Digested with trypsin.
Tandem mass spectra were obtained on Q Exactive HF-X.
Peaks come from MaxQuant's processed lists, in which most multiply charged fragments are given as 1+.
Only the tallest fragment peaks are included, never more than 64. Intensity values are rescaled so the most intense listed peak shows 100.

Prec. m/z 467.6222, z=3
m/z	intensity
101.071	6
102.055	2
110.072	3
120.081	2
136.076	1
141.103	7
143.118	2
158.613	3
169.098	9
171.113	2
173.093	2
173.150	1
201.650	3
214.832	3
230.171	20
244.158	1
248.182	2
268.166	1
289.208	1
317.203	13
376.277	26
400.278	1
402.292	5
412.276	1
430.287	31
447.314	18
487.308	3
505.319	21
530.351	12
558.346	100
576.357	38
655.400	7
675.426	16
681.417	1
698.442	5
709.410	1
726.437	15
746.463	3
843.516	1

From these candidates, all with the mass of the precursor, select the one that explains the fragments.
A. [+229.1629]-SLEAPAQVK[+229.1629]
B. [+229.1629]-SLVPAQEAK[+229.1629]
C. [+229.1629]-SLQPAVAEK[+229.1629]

Answer C: [+229.1629]-SLQPAVAEK[+229.1629]. Number of matched b and y ions: 3 for A, 5 for B and 11 for C.

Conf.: confident
Ions assigned:
  101.07 imm Q
  102.06 imm E
  141.10 int. PA-CO
  143.12 int. AV-CO
  169.10 int. PA
  171.11 int. AV
  230.17 intact tag
  244.16 y2-H2O++
  268.17 int. PAV
  289.21 a1
  317.20 b1
  376.28 y1
  402.29 a2
  412.28 b2-H2O
  430.29 b2
  487.31 y2-H2O
  505.32 y2
  530.35 a3
  558.35 b3
  576.36 y3
  655.40 b4
  675.43 y4
  698.44 a5
  709.41 b5-NH3
  726.44 b5
  746.46 y5
  843.52 y6